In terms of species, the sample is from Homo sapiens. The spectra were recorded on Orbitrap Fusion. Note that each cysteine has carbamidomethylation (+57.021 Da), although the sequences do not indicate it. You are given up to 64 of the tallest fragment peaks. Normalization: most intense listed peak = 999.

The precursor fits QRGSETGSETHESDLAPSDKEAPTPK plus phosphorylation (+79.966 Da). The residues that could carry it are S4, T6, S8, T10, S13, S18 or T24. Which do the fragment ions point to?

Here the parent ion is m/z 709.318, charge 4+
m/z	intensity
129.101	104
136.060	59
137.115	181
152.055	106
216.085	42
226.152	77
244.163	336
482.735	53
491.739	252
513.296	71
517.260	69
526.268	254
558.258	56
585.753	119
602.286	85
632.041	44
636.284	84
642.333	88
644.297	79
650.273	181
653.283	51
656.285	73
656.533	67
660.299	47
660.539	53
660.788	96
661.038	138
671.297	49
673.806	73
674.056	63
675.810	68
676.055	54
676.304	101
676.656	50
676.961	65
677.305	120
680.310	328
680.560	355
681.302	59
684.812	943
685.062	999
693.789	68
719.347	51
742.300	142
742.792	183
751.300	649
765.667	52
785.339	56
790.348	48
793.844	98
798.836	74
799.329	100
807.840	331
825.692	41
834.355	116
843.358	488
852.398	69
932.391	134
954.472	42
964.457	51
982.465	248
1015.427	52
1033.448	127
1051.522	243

site: S18 | peptide: QRGSETGSETHESDLAPS(+79.97)DKEAPTPK. Compatible with b14^2 at 751.300, b15^2 at 807.840 and b16^2 at 843.358: S18. Not compatible: S13. Looking at y5 at 513.296 and y6 at 642.333, the match is with S18, not with T24. The site that agrees with b14^2 at 751.300, b15^2 at 807.840 and b16^2 at 843.358 is S18 and not T10.

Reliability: 90%
Other candidates: QRGSETGSETHESDLAPSDKEAPT(+79.97)PK (5%)
Peak annotations for the leading candidate: 244.16 y2, 513.30 y5, 642.33 y6, 558.26 b5, 932.39 b9, 1033.45 b10, 585.75 b11^2, 650.27 b12^2, 693.79 b13^2, 751.30 b14^2, 807.84 b15^2, 843.36 b16^2, 129.10 y1-H2O, 226.15 y2-H2O, 954.47 y9-H3PO4, 1051.52 y10-H3PO4, 526.27 y10-H3PO4^2, 719.35 y14-H3PO4^2, 852.40 y16-H3PO4^2, 785.34 b8-H2O, 1015.43 b10-H2O, 742.30 b14-H2O^2, 742.79 b14-NH3^2, 798.84 b15-H2O^2, 799.33 b15-NH3^2, 834.36 b16-H2O^2, 684.81 parent-H3PO4^4, 685.06 parent-H3PO4^4+i